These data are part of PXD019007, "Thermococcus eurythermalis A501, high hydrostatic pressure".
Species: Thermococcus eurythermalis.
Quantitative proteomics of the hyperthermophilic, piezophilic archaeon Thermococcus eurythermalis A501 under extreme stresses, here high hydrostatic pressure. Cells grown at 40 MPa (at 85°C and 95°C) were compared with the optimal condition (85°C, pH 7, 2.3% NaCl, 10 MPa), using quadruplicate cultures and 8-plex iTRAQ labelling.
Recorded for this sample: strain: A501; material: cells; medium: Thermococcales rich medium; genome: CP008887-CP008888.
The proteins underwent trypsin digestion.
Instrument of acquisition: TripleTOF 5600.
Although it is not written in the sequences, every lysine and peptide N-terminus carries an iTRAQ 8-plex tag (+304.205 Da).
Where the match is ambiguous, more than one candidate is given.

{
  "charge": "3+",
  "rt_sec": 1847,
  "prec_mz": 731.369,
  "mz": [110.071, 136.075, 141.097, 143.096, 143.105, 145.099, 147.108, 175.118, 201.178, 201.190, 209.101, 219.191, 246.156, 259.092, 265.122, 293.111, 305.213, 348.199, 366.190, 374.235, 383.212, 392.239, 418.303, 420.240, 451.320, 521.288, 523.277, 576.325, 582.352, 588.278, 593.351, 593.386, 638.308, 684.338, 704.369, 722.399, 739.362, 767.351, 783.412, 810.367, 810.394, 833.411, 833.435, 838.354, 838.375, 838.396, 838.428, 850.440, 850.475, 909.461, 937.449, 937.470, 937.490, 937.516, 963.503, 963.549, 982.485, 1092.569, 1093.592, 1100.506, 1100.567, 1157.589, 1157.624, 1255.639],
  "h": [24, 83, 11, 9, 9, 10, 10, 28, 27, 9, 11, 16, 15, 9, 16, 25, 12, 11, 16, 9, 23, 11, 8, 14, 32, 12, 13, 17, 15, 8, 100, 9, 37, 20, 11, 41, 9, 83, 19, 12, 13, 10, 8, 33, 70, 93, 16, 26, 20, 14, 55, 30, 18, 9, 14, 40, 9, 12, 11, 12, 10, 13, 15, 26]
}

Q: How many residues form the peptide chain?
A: Residue count: 16.

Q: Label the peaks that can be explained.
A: 175.118 y1 +R, 246.156 y2 +A, 383.212 y3 +H, 593.351 y5 +PL, 722.399 y6 +E, 850.440 y7 +Q, 963.549 y8 +L, 1092.569 y9 +E, 1255.639 y10 +Y, 392.239 b1 +S, 523.277 b2 +M, 638.308 b3 +D, 767.351 b4 +E, 838.396 b5 +A, 937.470 b6 +V, 1100.506 b7 +Y, 366.190 y3-NH3, 576.325 y5-NH3, 833.435 y7-NH3, 704.369 y12-H2O++, 810.394 a5, 909.461 a6, 209.101 internal HA, 293.111 internal YE, 348.199 internal PLH, 110.071 imm H, 136.075 imm Y, 305.213 whole tag

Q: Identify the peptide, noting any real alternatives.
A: SMDEAVYELQEPLHAR
Certainty: very strong, 99%
Runners-up: none

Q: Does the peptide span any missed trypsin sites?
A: None were missed.

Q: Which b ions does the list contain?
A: b1, b2, b3, b4, b5, b6 and b7.